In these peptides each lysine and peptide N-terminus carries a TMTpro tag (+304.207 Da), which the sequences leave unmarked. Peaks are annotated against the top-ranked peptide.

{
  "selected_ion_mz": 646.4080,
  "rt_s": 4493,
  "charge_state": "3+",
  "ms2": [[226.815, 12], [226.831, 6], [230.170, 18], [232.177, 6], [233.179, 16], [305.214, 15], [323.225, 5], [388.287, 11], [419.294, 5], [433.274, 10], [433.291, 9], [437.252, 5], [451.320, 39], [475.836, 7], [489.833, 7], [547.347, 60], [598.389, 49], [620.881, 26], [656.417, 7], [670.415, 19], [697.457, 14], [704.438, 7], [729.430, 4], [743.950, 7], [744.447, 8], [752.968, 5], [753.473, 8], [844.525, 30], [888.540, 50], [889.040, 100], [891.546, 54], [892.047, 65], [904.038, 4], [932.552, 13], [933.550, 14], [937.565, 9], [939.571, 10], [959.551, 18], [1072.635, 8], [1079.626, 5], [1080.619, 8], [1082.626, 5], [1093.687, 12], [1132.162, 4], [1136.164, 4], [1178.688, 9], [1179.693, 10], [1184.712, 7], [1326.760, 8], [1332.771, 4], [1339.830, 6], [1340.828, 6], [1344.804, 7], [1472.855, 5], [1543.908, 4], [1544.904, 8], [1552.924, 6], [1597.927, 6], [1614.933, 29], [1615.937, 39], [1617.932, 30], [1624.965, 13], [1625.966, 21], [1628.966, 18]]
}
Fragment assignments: y1 +K = 451.32, y2 +F = 598.39, y3 +V = 697.46, y4 +F = 844.53, y5 +D = 959.55, y6 +I = 1072.64, y7++ +K = 752.97, b1 +Q = 433.27, b2++ +K = 433.29, b3++ +I = 489.83, b4 +D = 1093.69, b4++ = 547.35, b5++ +F = 620.88, b6 +V = 1339.83, b6++ = 670.42, b7++ +F = 743.95, whole tag = 305.21, b7++ 13C = 744.45, y7++ 13C = 753.47, b6 13C = 1340.83
Hits:
* QKIDFVFK - secure
Mods: only the fixed ones; Molecular formula: C74[13C]21H152N14[15N]6O21; Theoretical neutral mass: 1936.1968 Da; Cleavages seen: 7 of 7; Protein: DUF4442 domain-containing protein (Bd2157, Q6ML61); Position in protein: 104-111

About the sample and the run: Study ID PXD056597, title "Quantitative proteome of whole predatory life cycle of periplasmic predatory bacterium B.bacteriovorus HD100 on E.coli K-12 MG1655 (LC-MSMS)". Origin (species): Bdellovibrio bacteriovorus HD100. Sample details: strain: HD100 and K-12 MG1655; material: cell pellet; genotype: wild type; medium: Ca/HEPES buffer. Protease for the digest: trypsin. Mass spectrometer used: Orbitrap Fusion Lumos.